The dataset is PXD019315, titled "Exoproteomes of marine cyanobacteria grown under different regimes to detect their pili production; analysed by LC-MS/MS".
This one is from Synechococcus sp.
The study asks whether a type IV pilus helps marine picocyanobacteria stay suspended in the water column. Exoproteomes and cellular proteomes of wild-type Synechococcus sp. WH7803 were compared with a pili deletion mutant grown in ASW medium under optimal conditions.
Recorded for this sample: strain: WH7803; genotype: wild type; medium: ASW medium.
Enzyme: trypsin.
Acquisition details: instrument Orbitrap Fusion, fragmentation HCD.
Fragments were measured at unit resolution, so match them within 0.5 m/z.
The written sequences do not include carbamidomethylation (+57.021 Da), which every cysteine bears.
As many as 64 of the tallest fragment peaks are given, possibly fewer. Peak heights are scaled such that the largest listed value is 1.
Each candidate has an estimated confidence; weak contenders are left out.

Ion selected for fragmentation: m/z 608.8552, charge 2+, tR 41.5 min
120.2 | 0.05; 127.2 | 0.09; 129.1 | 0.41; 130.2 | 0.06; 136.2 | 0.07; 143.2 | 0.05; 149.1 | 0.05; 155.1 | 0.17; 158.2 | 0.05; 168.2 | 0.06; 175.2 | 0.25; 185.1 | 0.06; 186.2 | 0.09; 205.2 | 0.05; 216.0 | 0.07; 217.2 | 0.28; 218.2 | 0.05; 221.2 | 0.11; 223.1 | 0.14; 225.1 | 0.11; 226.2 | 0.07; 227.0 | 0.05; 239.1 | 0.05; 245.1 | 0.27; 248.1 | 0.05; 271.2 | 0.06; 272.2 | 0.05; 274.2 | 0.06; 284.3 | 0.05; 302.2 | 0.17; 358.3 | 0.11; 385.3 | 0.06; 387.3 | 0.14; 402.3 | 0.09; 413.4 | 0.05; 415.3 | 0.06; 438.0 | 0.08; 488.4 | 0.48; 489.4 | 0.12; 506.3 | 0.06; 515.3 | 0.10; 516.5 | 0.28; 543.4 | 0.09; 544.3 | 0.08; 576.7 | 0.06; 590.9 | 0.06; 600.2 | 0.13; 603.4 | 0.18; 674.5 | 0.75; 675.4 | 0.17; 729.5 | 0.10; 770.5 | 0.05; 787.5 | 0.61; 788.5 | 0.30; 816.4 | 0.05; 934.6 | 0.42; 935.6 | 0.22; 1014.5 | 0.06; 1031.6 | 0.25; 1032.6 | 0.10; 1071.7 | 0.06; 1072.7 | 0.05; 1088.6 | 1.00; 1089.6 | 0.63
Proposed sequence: KGPFIADSLLR (confidence 0.99)
Modified residues: none
Chemical formula: C56H93N15O15
Calculated monoisotopic mass: 1215.6976 Da
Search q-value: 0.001
Precursor neutral mass: 1215.696 Da
Order not fixed by the main ion series: none
Fragment ions:
175.2	y1
488.4	y4
603.4	y5
302.2	y5^2
674.5	y6
787.5	y7
934.6	y8
1031.6	y9
516.5	y9^2
1088.6	y10
186.2	b2
543.4	b5
729.5	b7
816.4	b8
271.2	y2-NH3
770.5	y7-NH3
385.3	y7-H2O^2
1071.7	y10-NH3
168.2	b2-H2O
413.4	b4-NH3
402.3	a4
515.3	a5
600.2	precursor-H2O^2
120.2	imm F
489.4	y4+i
675.4	y6+i
788.5	y7+i
935.6	y8+i
1032.6	y9+i
1089.6	y10+i